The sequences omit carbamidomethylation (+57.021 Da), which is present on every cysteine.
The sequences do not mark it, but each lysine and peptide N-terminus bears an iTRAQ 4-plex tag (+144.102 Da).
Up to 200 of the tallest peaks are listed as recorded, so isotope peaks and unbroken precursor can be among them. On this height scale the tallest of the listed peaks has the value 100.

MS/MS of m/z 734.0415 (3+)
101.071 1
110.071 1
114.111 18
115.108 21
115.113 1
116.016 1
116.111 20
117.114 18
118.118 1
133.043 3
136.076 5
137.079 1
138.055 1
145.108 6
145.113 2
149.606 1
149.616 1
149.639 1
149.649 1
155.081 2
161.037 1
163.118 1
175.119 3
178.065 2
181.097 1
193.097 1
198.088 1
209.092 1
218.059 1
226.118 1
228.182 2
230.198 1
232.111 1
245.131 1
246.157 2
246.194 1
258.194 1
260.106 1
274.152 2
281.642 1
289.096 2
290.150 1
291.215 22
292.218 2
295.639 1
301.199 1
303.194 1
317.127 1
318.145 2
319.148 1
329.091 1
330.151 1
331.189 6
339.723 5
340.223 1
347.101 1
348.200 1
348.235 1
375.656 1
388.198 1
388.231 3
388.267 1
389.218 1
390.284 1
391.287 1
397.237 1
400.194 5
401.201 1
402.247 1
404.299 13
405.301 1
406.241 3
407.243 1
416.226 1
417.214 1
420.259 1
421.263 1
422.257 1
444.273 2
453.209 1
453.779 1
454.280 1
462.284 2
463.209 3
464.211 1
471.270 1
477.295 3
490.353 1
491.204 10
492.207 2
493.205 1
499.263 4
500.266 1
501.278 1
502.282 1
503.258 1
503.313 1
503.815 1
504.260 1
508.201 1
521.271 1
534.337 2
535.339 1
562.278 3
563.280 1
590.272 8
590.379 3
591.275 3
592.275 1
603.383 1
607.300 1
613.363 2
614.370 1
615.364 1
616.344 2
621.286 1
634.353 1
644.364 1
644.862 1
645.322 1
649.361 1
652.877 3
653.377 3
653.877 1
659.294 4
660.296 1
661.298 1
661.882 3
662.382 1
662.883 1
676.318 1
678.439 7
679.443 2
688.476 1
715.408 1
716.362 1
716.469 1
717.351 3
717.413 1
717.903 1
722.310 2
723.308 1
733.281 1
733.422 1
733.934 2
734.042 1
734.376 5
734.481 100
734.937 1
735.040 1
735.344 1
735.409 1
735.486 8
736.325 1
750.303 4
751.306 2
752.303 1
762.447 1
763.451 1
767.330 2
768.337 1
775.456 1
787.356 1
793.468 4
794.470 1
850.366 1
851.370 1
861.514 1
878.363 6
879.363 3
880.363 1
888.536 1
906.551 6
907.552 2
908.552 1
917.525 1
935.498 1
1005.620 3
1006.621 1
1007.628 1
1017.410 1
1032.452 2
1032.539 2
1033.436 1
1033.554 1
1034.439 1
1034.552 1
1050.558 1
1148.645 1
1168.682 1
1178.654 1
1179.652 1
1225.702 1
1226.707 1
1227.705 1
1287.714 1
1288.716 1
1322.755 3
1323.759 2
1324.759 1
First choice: EGCVCQPGYVLDKDK (0.99)
Bonds covered: 13 of 14; Order not fixed by the main ion series: G2-C3
Peak labels:
| m/z | ion |
|---|---|
| 291.22 | y1 |
| 406.24 | y2 |
| 678.44 | y3 |
| 339.72 | y3²⁺ |
| 793.47 | y4 |
| 397.24 | y4²⁺ |
| 906.55 | y5 |
| 453.78 | y5²⁺ |
| 1005.62 | y6 |
| 503.31 | y6²⁺ |
| 1168.68 | y7 |
| 1225.70 | y8 |
| 1322.76 | y9 |
| 661.88 | y9²⁺ |
| 274.15 | b1 |
| 491.20 | b3 |
| 590.27 | b4 |
| 750.30 | b5 |
| 878.36 | b6 |
| 388.23 | y2-H2O |
| 389.22 | y2-NH3 |
| 775.46 | y4-H2O |
| 888.54 | y5-H2O |
| 652.88 | y9-H2O²⁺ |
| 246.16 | a1 |
| 463.21 | a3 |
| 562.28 | a4 |
| 722.31 | a5 |
| 850.37 | a6 |
| 734.04 | precursor³⁺ |
| 155.08 | int PG |
| 218.06 | int GC |
| 226.12 | int QP |
| 232.11 | int CV-CO |
| 260.11 | int CV |
| 289.10 | int CQ |
| 317.13 | int GCV |
| 318.15 | int PGY |
| 417.21 | int PGYV |
| 503.26 | int DKD |
| 616.34 | int LDKD |
| 645.32 | int PGYVLD |
| 101.07 | Q immonium |
| 133.04 | C(cam) immonium |
| 136.08 | Y immonium |
| 145.11 | cleaved tag |
| 114.11 | reporter |
| 115.11 | reporter |
| 115.11 | reporter |
| 116.11 | reporter |
| 117.11 | reporter |
| 118.12 | reporter iso1 |
| 137.08 | Y immonium iso1 |
| 292.22 | y1 iso1 |
| 319.15 | int PGY iso1 |
| 340.22 | y3²⁺ iso1 |
| 407.24 | y2 iso1 |
| 454.28 | y5²⁺ iso1 |
| 464.21 | a3 iso1 |
| 492.21 | b3 iso1 |
| 503.82 | y6²⁺ iso1 |
| 504.26 | int DKD iso1 |
| 563.28 | a4 iso1 |
| 591.28 | b4 iso1 |
| 592.28 | b4 iso2 |
| 653.38 | y9-H2O²⁺ iso1 |
| 653.88 | y9-H2O²⁺ iso2 |
| 662.38 | y9²⁺ iso1 |
| 662.88 | y9²⁺ iso2 |
| 679.44 | y3 iso1 |
| 723.31 | a5 iso1 |
| 751.31 | b5 iso1 |
| 752.30 | b5 iso2 |
| 794.47 | y4 iso1 |
| 851.37 | a6 iso1 |
| 879.36 | b6 iso1 |
| 880.36 | b6 iso2 |
| 907.55 | y5 iso1 |
| 908.55 | y5 iso2 |
| 1006.62 | y6 iso1 |
| 1007.63 | y6 iso2 |
| 1226.71 | y8 iso1 |
| 1227.71 | y8 iso2 |
| 1323.76 | y9 iso1 |
| 1324.76 | y9 iso2 |

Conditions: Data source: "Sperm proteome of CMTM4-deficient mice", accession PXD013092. The sample was obtained from Mus musculus. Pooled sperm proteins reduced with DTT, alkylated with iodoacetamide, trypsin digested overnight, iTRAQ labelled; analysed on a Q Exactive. Protease: trypsin. For these measurements the instrument was Q Exactive.